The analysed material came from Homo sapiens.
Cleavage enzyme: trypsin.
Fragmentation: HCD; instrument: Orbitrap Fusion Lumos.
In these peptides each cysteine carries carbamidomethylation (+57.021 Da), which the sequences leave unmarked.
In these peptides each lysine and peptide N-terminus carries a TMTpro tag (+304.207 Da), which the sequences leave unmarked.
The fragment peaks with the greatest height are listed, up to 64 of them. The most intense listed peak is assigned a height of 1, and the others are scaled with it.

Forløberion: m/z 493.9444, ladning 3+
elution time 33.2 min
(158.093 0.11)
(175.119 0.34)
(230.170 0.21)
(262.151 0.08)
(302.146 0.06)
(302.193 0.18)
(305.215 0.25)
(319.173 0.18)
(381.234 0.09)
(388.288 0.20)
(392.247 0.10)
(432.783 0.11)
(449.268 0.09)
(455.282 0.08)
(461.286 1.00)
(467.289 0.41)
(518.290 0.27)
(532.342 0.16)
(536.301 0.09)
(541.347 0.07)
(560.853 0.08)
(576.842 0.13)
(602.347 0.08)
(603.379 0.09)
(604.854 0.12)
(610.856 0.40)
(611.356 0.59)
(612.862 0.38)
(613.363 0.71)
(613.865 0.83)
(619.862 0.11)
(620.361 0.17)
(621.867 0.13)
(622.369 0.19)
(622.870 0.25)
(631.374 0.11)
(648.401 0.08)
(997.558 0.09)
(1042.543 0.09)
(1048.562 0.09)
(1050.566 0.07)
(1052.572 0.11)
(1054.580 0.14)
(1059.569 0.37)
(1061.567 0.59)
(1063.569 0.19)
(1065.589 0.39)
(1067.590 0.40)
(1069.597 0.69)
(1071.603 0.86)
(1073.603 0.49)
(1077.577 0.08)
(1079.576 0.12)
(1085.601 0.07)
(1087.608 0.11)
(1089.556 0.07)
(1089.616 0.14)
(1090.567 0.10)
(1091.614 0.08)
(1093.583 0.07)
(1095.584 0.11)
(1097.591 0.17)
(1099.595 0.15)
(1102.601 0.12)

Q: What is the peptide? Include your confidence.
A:
- SGS(+79.97)IKGSR (near certain)

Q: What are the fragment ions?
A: 158.093 y1-NH3; 175.119 y1; 262.151 y2; 302.146 y3-NH3; 305.215 cleaved tag; 319.173 y3; 392.247 b1; 432.783 y5²⁺; 449.268 b2; 461.286 parent-H3PO4³⁺; 467.289 y6-H3PO4²⁺; 518.290 b3-H3PO4; 532.342 b5-H3PO4²⁺; 560.853 b6-H3PO4²⁺; 631.374 b4-H3PO4

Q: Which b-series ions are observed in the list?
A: b1 and b2.

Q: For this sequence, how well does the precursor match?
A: Error in ppm: +0.7 (calculated m/z 493.9441).

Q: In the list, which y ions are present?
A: y1, y2, y3 and y5.